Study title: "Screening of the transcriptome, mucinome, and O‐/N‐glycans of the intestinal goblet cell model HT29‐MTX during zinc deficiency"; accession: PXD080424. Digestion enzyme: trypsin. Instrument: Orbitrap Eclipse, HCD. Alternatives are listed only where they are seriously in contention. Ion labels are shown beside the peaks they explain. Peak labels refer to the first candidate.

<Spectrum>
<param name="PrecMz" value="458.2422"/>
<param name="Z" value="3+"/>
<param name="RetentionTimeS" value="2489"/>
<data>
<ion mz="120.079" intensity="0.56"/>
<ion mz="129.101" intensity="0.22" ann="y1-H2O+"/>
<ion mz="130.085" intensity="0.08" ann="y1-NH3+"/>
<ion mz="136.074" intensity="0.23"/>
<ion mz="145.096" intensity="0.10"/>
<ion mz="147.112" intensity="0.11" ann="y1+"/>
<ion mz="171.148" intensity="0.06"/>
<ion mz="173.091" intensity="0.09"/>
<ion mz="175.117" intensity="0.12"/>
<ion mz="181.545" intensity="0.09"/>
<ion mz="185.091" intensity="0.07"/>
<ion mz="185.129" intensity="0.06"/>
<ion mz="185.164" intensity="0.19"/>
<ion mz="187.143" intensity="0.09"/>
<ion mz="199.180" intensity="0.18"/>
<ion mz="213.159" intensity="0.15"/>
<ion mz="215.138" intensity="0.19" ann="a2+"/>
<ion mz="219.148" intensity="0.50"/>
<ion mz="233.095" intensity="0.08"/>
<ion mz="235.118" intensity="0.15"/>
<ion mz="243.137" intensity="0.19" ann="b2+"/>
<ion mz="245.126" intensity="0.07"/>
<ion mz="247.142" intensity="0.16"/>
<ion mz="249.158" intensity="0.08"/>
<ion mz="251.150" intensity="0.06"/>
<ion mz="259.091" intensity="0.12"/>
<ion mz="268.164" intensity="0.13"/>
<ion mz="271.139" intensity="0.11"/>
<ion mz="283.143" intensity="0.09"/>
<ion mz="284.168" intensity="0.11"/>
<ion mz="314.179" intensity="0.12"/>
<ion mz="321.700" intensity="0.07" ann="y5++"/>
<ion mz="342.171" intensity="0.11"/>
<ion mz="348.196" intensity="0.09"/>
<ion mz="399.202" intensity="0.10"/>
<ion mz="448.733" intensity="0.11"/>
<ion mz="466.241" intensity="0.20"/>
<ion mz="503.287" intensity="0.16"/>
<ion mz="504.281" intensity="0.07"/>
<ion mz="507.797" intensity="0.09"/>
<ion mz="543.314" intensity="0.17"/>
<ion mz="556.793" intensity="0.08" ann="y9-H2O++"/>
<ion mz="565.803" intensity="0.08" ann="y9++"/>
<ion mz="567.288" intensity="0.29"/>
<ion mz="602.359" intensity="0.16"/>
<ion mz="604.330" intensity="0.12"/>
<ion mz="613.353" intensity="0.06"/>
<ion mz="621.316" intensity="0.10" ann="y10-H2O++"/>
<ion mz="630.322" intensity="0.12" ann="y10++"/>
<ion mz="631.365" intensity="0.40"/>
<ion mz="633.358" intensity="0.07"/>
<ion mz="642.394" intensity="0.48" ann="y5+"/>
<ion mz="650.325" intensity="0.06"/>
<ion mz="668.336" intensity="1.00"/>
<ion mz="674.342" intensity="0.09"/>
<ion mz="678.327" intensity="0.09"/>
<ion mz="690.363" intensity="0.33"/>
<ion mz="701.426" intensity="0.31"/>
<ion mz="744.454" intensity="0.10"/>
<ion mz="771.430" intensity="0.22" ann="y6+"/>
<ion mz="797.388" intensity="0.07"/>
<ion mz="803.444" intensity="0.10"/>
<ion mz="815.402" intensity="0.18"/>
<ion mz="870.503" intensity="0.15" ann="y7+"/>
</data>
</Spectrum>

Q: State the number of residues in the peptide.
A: 11 amino acid residues.

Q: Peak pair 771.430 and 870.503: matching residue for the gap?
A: Gap of 99.073 observed, consistent with residue mass 99.068 for valine (V).

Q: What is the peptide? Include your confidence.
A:
1. IEEMVEPLREK, 99%
Further peaks fit a co-eluting peptide: VFTTGFSR (2+), giving b2+ (247.142); y4+ (466.241); y5+ (567.288); y6+ (668.336); y7+ (815.402)